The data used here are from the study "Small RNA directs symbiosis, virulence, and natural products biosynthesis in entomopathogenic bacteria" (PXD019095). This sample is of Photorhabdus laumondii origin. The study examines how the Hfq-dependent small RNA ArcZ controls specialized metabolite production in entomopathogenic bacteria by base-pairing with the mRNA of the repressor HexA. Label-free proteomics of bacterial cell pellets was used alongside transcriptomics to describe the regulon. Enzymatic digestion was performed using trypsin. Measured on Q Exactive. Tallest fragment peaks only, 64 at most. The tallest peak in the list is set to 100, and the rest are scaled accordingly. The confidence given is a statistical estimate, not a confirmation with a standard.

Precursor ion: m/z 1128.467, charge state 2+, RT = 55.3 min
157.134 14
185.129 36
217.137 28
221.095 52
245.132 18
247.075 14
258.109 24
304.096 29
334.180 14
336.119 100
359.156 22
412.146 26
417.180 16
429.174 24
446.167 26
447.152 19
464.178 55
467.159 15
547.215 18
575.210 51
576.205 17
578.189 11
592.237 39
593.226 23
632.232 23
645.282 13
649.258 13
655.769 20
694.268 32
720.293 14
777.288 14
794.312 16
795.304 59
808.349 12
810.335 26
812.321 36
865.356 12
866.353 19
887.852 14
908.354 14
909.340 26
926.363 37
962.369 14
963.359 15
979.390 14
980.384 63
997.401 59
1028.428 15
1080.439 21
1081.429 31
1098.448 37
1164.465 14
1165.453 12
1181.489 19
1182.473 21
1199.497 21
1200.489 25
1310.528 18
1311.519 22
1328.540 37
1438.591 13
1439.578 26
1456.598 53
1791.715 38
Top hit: AGEGNYGYNATTEQYGDMIAM
P(correct): 99%
Theoretical neutral mass: 2254.9147 Da
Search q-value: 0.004
Source protein: Chaperonin GroEL (groEL, Q7MAZ7)
Protein positions: 471-491
Protein's organism: Photorhabdus laumondii
Neutral mass: 2254.919 Da
Order not shown by the fragments: A1-E3, G4-N5, Y15-D17, A20-M21
Peak annotations: 157.134: internal-IA-CO; 185.129: internal-IA; 217.137: internal-MI-CO; 221.095: y2; 245.132: internal-MI; 247.075: internal-DM; 258.109: b3; 304.096: internal-GDM; 334.180: y3; 336.119: internal-YGD; 359.156: internal-TEQ; 412.146: b5-NH3; 417.180: internal-GDMI; 429.174: b5; 464.178: internal-EGNY; 467.159: internal-YGDM; 575.210: b6-NH3; 576.205: b6-NH3 13C; 592.237: b6; 632.232: b7-NH3; 649.258: b7; 794.312: b8-H2O; 812.321: b8; 908.354: b9-H2O; 909.340: b9-NH3; 926.363: b9; 979.390: b10-H2O; 980.384: b10-NH3; 997.401: b10; 1080.439: b11-H2O; 1081.429: b11-NH3; 1098.448: b11; 1181.489: b12-H2O; 1182.473: b12-NH3; 1199.497: b12; 1200.489: b12 13C; 1310.528: b13-H2O; 1311.519: b13-NH3; 1328.540: b13; 1438.591: b14-H2O; 1439.578: b14-NH3; 1456.598: b14; 1791.715: b17